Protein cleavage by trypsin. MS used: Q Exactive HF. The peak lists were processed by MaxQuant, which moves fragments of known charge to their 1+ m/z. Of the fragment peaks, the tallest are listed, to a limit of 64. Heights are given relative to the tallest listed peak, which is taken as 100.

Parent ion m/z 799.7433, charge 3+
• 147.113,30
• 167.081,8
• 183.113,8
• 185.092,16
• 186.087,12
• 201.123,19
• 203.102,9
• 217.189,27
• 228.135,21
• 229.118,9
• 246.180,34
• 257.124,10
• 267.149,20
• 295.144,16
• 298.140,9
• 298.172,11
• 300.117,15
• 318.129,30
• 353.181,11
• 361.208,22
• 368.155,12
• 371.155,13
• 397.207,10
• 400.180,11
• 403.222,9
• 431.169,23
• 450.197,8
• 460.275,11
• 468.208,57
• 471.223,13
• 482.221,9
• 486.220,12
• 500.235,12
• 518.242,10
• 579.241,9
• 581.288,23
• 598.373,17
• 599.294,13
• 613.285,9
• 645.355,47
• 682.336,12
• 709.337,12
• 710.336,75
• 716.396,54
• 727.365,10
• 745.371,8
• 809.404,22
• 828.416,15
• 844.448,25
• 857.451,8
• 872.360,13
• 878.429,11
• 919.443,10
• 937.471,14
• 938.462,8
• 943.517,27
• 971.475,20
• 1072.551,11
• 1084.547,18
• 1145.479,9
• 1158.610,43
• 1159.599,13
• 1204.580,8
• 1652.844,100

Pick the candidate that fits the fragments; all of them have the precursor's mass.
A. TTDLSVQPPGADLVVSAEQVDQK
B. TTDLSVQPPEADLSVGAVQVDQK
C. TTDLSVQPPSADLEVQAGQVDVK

The answer is C, TTDLSVQPPSADLEVQAGQVDVK. How many b and y ions match? 6 for A, 9 for B and 14 for C.

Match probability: 0.99
Fragment ions: [(147.113, "y1+"), (246.180, "y2+"), (361.208, "y3+"), (460.275, "y4+"), (645.355, "y6+"), (716.396, "y7+"), (844.448, "y8+"), (943.517, "y9+"), (1072.551, "y10+"), (1652.844, "y16+"), (203.102, "b2+"), (318.129, "b3+"), (518.242, "b5+"), (745.371, "b7+"), (185.092, "b2-H2O+"), (300.117, "b3-H2O+"), (500.235, "b5-H2O+"), (727.365, "b7-H2O+"), (183.113, "int LS-H2O"), (186.087, "int GQ"), (201.123, "int LS"), (228.135, "int VQ"), (229.118, "int DL"), (257.124, "int QAG"), (353.181, "int PPSA"), (371.155, "int PSAD"), (400.180, "int GQVD"), (468.208, "int PPSAD"), (581.288, "int PPSADL"), (613.285, "int PSADLE")]